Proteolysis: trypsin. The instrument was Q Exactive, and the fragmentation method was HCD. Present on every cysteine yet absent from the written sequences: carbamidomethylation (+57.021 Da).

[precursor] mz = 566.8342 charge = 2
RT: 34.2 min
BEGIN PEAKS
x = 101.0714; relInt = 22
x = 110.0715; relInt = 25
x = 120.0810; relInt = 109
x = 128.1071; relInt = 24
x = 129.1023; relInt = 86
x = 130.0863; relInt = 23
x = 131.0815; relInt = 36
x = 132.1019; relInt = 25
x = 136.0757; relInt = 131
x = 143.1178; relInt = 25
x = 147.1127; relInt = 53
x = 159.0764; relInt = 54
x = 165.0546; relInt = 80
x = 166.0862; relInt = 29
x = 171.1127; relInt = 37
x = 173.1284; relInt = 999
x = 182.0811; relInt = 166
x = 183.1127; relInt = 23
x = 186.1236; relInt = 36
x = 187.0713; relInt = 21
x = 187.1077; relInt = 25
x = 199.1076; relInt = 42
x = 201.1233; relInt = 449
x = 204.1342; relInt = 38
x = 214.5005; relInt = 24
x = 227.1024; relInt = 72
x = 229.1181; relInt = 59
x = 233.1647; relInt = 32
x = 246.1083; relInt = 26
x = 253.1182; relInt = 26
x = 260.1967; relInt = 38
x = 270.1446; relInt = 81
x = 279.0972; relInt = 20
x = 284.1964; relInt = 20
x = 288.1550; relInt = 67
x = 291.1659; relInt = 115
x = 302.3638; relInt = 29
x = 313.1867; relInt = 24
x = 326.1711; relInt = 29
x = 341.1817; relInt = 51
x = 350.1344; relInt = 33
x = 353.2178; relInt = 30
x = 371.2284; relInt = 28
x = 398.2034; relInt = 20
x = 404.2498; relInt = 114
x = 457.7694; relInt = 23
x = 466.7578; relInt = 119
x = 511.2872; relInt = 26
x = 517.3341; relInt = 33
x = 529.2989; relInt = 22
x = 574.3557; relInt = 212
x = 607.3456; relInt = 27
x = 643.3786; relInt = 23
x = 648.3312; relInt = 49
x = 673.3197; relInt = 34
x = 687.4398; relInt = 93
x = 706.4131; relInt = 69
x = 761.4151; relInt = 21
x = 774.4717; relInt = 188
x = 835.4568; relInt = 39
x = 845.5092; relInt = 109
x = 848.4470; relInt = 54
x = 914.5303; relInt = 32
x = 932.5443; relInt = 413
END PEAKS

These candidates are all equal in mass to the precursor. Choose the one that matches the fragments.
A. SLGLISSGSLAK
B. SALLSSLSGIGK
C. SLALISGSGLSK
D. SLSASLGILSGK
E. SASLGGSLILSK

Answer: D
How many b and y ions does each candidate match? 4 for A, 4 for B, 4 for C, 12 for D and 4 for E.

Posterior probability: 99%
Peak identities:
129.10,y1-H2O
130.09,y1-NH3
131.08,internal SA-CO
143.12,internal LG-CO
147.11,y1
159.08,internal SA
171.11,internal LG
173.13,a2
183.11,b2-H2O
186.12,y2-H2O
187.11,y2-NH3
201.12,b2
204.13,y2
246.11,internal SAS
270.14,b3-H2O
284.20,internal LGI
288.16,b3
291.17,y3
341.18,b4-H2O
371.23,internal SLGI
404.25,y4
457.77,y10-H2O²⁺
517.33,y5
574.36,y6
687.44,y7
774.47,y8
845.51,y9
914.53,y10-H2O
932.54,y10